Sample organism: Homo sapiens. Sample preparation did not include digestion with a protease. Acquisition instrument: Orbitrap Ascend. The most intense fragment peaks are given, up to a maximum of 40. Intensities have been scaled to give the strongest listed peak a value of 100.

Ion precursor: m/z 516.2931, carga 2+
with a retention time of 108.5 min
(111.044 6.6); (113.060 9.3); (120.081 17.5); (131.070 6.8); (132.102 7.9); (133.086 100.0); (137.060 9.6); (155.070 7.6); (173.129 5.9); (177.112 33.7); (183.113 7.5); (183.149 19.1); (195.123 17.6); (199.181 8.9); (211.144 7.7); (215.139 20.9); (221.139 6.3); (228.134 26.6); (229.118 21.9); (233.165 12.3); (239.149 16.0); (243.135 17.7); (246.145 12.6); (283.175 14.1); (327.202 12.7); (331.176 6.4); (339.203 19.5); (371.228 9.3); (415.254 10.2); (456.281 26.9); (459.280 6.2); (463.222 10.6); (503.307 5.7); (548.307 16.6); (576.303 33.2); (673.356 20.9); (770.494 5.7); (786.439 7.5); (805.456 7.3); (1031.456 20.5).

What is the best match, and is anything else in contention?
LEYGLPIQV
P(correct): 99%

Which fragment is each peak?
mz,ion
215.139,a_2
228.134,y_2-18
229.118,y_2-17
243.135,b_2
246.145,y_2
339.203,PIQ internal
456.281,y_4
463.222,b_4
548.307,a_5
576.303,b_5
673.356,b_6
786.439,b_7

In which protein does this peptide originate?
Pre-mRNA-splicing factor RBM22 (RBM22, Q9NW64), residues 88 to 96.

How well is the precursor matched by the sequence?
The calculated m/z equals 516.2922; accordingly, the error equals +1.7 ppm.